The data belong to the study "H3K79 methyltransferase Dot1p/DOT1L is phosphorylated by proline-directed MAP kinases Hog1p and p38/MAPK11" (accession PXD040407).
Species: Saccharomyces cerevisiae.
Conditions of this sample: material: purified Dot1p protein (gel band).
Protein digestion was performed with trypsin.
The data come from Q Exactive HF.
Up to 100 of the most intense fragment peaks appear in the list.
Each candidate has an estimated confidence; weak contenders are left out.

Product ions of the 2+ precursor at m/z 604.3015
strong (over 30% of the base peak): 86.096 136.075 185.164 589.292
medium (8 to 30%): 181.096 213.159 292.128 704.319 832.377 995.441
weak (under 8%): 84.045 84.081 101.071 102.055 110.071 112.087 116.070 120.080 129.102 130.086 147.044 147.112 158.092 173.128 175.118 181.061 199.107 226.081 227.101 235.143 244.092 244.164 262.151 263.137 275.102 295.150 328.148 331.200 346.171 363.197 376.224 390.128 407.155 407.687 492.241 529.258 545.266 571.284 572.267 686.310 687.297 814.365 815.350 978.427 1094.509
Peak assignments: y5 (589.292), imm(L/I) (86.096), a2 (185.164), imm(Y) (136.075), b2 (213.159), y8 (995.441), y6 (704.319), y7 (832.377), internal YQ (292.128), internal YQD (407.155), y3 (363.197), y1 (175.118), y7-NH3 (815.350), internal QD (244.092), internal VY-CO (235.143), y5-NH3 (572.267), imm(Q) (101.071), imm(E-H2O) (84.045), y5^2 (295.150), y9 (1094.509), y7-H2O^2 (407.687), y5-H2O (571.284), y2 (262.151), internal PET (328.148), internal PE (227.101), y6-NH3 (687.297), y3-NH3 (346.171), y1-NH3 (158.092), imm(R-NH3) (112.087), internal VY (263.137), y7-H2O (814.365), b3 (376.224), imm(E) (102.055), y4 (492.241), internal PE-CO (199.107), y6-H2O (686.310)
First choice: IVYQDPETSR (confidence 99%)
Modified residues: none
Monoisotopic mass: 1206.5881 Da
Precursor mass error: +0.3 ppm
Matched intensity: 89%
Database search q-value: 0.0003
Protein match: Inactive deaminase YJL070C (YJL070C, P40361)
Order taken from the database: none